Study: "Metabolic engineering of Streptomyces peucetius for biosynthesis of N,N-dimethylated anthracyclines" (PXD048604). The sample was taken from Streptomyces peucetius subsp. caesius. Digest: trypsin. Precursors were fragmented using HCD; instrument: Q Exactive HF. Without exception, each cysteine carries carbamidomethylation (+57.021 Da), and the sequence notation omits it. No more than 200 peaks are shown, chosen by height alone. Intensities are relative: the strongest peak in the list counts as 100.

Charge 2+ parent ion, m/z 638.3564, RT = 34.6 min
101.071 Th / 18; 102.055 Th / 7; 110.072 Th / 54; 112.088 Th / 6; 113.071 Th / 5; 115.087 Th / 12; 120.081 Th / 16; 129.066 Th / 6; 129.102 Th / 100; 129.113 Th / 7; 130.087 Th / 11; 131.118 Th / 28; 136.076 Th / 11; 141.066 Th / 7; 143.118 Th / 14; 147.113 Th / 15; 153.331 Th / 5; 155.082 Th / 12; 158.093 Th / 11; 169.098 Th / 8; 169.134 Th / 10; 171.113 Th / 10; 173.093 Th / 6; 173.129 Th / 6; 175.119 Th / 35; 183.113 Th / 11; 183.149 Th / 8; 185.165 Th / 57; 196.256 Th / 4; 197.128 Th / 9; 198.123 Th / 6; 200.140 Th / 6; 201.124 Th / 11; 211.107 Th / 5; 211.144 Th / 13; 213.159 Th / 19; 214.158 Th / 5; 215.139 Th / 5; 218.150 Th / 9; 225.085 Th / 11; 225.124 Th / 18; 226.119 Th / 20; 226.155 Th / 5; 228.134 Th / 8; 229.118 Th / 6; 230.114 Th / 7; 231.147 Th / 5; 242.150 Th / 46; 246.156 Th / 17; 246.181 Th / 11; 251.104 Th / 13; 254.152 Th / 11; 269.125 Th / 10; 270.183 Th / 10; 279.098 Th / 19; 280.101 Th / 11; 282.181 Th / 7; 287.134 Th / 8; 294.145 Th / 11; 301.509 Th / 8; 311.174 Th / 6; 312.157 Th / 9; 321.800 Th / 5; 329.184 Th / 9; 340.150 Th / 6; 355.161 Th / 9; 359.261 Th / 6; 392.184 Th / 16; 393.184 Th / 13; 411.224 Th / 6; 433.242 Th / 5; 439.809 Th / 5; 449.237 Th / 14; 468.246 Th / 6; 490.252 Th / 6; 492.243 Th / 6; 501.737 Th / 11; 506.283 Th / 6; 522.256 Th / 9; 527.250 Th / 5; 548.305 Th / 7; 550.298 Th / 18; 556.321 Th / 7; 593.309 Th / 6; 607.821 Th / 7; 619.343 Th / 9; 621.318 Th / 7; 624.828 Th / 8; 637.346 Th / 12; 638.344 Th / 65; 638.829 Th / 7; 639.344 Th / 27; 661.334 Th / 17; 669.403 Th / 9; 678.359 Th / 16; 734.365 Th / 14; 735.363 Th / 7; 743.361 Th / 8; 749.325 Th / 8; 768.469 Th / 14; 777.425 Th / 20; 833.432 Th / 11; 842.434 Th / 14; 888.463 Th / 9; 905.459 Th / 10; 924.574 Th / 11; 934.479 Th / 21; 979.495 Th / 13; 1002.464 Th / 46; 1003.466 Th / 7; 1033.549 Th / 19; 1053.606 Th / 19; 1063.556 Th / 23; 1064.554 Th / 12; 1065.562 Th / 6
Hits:
- VLGTQVQGFQAK (very strong)
PTMs: none | Elemental formula: C57H94N16O17 | Calculated monoisotopic mass: 1274.6983 Da | Precursor mass error: -0.0 ppm | Protein match: LytR C-terminal domain-containing protein (OGH68_17685, A0ABY6I8E5) | Position in protein: 152-163 | Protein's organism: Streptomyces peucetius | Measured neutral mass: 1274.698 Da | Stretches of unproven order: V1-L2, T4-Q5, G8-Q10
Peak annotations: 101.071 [imm Q], 120.081 [imm F], 129.102 [y1-H2O], 130.087 [y1-NH3], 147.113 [y1], 185.165 [a2], 200.140 [y2-H2O], 201.124 [y2-NH3], 213.159 [b2], 218.150 [y2], 270.183 [b3], 329.184 [y3-NH3], 550.298 [y5], 661.334 [y6-NH3], 678.359 [y6], 777.425 [y7], 888.463 [y8-NH3], 1063.556 [y10], 1064.554 [y10 isotope], 1065.562 [y10 2nd isotope]